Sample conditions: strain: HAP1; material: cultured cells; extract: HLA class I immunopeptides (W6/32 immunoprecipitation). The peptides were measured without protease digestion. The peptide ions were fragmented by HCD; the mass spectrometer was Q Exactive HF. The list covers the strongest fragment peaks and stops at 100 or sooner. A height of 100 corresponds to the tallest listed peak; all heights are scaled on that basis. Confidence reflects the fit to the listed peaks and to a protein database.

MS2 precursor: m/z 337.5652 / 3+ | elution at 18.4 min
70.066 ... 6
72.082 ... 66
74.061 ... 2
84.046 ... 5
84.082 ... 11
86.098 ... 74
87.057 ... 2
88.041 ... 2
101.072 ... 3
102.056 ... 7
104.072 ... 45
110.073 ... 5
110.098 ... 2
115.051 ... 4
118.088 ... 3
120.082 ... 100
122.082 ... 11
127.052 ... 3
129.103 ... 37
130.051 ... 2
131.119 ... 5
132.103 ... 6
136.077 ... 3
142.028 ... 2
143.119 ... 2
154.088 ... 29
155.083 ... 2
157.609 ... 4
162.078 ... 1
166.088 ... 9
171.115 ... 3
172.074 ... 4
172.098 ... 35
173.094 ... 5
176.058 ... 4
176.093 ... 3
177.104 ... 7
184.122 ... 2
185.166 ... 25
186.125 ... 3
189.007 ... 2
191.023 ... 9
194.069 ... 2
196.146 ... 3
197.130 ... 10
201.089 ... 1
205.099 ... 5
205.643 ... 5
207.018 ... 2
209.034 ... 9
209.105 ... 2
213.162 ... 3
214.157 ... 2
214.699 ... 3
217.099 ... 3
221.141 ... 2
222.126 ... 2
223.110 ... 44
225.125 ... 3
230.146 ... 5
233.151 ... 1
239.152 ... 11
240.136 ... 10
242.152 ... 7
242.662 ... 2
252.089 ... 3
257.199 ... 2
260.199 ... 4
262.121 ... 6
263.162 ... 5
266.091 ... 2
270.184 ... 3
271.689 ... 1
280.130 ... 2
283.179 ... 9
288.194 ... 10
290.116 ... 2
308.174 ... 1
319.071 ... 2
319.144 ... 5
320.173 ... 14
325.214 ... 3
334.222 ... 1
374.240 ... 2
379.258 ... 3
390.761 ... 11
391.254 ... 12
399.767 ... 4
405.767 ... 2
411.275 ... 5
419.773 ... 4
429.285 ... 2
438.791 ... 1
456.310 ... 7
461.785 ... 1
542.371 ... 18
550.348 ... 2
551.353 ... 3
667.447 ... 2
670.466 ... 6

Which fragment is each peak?
70.066 imm P, 72.082 imm V, 84.046 imm Q-NH3, 84.082 imm K-NH3, 86.098 imm L/I, 101.072 imm Q, 132.103 y1, 185.166 a2, 213.162 b2, 260.199 y2, 271.689 y5++, 283.179 KPG internal, 391.254 y7-NH3++, 399.767 y7++, 411.275 KPGK internal, 456.310 y8++, 542.371 y5, 670.466 y6

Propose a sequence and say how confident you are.
1. VIQKPGKKL (confidence 0.99)

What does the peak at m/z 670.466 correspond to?
That peak, m/z 670.466, is y6: the last 6 residues (KPGKKL), charge 1+.

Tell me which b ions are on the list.
b2.

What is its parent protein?
Homeobox-containing protein 1 (HMBOX1, Q6NT76), residues 307 to 315.

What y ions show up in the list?
y1, y2, y5, y6, y7 and y8.